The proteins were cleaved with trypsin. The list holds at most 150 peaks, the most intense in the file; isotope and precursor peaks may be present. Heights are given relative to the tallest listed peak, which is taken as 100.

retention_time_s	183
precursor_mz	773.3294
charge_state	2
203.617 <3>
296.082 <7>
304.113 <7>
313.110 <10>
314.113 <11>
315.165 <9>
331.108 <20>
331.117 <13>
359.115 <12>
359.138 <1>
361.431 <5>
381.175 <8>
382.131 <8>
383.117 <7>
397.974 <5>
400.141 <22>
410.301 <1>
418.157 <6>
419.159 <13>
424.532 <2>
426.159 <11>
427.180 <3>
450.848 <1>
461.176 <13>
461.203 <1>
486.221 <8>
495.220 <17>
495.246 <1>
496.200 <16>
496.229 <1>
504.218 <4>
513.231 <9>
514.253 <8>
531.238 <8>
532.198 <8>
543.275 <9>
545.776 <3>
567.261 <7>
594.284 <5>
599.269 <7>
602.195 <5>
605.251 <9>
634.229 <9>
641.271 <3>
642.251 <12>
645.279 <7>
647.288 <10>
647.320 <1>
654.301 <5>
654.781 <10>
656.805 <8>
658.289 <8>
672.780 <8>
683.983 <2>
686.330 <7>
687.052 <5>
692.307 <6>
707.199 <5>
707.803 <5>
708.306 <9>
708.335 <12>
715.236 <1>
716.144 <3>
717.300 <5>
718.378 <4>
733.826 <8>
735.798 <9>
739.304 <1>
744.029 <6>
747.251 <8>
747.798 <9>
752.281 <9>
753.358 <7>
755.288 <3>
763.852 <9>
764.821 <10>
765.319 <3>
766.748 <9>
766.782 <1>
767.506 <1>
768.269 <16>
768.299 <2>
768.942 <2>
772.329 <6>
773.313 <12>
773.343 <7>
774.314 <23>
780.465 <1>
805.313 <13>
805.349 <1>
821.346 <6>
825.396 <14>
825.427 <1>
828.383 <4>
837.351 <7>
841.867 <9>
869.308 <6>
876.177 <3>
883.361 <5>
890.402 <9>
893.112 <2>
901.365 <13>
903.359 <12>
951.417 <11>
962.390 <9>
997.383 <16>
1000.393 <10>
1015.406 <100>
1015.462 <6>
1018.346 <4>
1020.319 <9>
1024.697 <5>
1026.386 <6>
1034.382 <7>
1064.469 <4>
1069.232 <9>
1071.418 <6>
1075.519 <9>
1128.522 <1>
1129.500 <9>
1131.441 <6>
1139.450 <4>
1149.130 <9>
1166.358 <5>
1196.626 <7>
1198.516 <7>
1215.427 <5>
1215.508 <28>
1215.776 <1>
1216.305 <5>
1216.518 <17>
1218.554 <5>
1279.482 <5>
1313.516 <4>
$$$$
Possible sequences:
* NSESINENNM(ox)YSK, probability 99%
Error: +1.9 ppm; Cleavages seen: 6 of 12; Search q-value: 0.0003; Source protein: AP2 domain transcription factor, putative (PBANKA_0909600, A0A509APM3); Position in protein: 1820-1832; Organism: Plasmodium berghei; Stretches of unproven order: N1-S2, E7-N8, N9-K13
Interpreted peaks:
304.113  int SES
313.110  b3-H2O
315.165  int SIN
331.117  b3
400.141  b4-H2O
418.157  b4
513.231  b5-H2O
531.238  b5
594.284  y5-CH4SO
599.269  y10-H2O++
645.279  b6
658.289  y5
672.780  y11++
707.803  y12-NH3++
755.288  y6-NH3
764.821  prec-NH3++
765.319  prec-NH3++ M+1
883.361  y7-H2O
901.365  y7
997.383  y8-H2O
1015.406  y8
1131.441  b10-H2O
1198.516  y10-NH3
1215.508  y10
1216.518  y10 M+1